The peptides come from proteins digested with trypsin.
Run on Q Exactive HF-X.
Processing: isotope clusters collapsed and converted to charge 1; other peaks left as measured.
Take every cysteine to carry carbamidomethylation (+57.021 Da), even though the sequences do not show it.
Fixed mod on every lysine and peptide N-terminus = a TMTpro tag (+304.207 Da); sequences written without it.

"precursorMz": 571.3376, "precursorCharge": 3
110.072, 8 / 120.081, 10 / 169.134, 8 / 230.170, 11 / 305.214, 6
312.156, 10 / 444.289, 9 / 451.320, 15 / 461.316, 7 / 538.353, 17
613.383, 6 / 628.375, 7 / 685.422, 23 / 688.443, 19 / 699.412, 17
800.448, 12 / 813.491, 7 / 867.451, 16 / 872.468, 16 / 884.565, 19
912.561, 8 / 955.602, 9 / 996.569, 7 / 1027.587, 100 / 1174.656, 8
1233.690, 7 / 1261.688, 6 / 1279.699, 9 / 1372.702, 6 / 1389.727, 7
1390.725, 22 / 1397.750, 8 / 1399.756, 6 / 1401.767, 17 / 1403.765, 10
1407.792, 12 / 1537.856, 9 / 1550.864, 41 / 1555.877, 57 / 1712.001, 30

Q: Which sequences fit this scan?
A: RPSAPVDFSK (0.99)

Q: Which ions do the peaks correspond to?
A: b7 1027.59, prec 1712.00, y3 685.42, a6 884.57, y2 538.35, b4-NH3 699.41, y1 451.32, y4 800.45, PVD internal 312.16, immonium F 120.08, b8 1174.66, b6 912.56, b5 813.49, b3-NH3 628.38, b1 461.32, y6 996.57, y9-H2O 1233.69, cleaved tag 305.21, b9 1261.69

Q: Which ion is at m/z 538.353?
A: Assignment for m/z 538.353: y2, i.e. the last 2 residues (SK), charge 1+.

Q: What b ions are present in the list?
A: b1, b5, b6, b7, b8 and b9.